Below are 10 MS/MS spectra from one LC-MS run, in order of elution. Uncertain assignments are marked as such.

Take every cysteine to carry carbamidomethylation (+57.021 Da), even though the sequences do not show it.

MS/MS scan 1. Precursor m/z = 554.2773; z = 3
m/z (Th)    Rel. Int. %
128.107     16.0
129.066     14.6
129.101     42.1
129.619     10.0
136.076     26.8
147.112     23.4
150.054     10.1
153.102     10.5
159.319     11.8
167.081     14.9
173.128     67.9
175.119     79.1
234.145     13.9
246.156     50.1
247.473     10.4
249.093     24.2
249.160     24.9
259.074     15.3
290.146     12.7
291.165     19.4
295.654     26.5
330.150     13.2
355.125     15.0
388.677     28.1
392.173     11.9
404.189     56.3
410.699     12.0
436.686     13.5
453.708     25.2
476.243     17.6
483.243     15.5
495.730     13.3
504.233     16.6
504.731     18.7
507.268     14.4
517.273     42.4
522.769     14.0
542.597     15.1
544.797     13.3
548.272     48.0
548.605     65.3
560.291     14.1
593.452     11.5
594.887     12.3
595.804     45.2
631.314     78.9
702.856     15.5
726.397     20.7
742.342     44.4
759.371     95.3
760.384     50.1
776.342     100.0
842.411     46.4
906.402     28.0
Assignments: none
Candidates, best first: unidentified

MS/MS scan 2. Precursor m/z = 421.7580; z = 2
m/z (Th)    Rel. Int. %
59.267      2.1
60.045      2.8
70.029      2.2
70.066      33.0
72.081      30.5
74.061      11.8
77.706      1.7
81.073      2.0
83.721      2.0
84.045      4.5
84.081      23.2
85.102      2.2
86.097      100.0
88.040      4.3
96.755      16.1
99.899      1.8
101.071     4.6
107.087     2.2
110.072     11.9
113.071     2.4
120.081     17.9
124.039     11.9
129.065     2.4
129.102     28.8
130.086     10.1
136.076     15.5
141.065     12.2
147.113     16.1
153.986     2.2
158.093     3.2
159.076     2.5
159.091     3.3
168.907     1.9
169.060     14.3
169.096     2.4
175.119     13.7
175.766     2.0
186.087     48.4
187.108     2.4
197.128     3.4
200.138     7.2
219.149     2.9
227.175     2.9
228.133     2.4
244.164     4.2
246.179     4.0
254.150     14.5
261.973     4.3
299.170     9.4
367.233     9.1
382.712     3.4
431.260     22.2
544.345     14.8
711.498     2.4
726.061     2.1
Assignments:
86.097: imm L/I
186.087: b2
72.081: imm V
129.102: y1-H2O
84.081: imm K-NH3
431.260: y4
147.113: y1
544.345: y5
169.060: b2-NH3
130.086: y1-NH3
299.170: b3
200.138: internal-NI-CO
101.071: imm Q
84.045: imm Q-NH3
246.179: y2
158.093: a2
227.175: internal-II
228.133: internal-NI
Candidates, best first:
#1 ANIIGQVK: 0.75
#2 none of these: 0.25

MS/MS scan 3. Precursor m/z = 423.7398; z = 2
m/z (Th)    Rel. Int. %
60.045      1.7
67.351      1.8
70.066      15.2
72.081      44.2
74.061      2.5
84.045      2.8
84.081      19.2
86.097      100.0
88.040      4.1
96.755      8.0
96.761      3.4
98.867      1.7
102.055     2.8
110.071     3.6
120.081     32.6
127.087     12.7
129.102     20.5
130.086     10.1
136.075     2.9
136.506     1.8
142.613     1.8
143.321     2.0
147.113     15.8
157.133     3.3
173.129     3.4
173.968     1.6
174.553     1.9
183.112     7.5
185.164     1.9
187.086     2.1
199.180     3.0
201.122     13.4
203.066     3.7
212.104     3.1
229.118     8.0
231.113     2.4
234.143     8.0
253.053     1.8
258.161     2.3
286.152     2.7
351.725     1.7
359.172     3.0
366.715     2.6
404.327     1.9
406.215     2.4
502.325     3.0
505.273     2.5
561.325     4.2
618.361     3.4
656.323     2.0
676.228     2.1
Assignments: none
Candidates, best first: no confident match

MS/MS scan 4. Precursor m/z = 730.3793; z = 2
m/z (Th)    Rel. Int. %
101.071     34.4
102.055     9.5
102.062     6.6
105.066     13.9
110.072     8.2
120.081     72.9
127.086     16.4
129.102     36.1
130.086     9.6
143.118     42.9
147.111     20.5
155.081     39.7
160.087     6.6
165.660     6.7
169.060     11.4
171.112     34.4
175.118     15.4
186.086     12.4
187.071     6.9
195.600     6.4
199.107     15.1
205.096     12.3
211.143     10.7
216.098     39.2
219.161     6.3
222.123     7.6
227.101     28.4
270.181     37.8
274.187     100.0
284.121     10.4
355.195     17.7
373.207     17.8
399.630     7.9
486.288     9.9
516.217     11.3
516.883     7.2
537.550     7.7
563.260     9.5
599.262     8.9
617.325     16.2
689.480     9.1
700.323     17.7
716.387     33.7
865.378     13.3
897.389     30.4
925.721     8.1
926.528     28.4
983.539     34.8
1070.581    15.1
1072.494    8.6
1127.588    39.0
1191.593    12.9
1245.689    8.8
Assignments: none
Candidates, best first: none found

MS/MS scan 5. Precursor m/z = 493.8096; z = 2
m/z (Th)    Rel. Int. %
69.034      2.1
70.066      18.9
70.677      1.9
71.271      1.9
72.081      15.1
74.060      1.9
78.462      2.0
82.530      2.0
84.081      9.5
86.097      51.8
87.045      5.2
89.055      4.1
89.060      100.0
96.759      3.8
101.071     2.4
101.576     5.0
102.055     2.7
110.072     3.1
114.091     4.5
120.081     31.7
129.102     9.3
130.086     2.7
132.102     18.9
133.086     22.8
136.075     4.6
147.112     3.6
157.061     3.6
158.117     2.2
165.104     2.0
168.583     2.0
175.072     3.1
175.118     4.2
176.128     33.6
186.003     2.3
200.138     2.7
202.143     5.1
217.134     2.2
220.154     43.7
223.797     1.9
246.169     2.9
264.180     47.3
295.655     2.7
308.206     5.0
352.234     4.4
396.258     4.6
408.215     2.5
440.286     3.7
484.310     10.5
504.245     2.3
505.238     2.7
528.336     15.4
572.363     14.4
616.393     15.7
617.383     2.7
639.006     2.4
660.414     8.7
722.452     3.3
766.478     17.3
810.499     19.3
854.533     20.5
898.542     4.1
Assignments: none
Candidates, best first: none found

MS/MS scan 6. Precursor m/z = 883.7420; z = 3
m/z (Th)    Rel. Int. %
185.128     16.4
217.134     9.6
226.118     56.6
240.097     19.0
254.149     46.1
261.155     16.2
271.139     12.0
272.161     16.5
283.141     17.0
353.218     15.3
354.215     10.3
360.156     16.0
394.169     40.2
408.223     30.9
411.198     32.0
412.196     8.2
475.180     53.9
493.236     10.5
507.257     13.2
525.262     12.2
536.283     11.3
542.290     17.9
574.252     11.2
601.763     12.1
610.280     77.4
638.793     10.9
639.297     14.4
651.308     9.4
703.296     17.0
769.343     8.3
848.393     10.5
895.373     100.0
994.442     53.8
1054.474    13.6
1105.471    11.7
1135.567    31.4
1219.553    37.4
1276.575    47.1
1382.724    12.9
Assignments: none
Candidates, best first: no peptide assigned

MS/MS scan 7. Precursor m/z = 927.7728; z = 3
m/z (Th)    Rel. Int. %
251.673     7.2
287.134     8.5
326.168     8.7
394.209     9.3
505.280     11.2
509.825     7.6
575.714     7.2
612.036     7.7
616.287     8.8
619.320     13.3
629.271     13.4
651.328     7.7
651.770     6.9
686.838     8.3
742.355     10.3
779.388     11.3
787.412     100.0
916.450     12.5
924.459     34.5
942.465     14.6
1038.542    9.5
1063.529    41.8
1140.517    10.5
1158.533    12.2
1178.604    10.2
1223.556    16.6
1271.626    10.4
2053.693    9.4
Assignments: none
Candidates, best first: no reliable match

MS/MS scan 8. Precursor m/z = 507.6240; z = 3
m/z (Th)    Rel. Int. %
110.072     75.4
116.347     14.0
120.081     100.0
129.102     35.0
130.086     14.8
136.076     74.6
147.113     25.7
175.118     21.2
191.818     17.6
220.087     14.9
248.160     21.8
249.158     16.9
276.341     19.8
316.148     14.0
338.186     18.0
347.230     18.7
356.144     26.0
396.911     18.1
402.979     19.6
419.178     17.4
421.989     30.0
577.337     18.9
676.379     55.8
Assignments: none
Candidates, best first: unidentified

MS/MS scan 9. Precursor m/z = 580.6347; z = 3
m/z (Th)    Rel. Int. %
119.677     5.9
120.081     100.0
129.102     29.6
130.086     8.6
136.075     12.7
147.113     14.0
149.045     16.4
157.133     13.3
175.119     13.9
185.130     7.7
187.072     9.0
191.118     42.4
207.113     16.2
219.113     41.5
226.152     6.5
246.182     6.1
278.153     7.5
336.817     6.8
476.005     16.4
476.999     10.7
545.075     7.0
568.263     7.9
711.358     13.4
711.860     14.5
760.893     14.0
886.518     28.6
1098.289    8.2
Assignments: none
Candidates, best first: unknown

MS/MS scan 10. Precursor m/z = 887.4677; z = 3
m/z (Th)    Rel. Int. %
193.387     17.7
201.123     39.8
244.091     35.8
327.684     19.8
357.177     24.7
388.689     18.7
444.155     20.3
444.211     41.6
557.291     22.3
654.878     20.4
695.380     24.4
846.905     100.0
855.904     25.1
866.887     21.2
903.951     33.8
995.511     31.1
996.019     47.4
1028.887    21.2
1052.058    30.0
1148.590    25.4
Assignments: none
Candidates, best first: unknown

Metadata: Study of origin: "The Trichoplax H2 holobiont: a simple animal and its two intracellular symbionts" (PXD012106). The sample was obtained from Trichoplax sp. H2. The sample was digested using trypsin. Instrument: Q Exactive; fragmentation: HCD.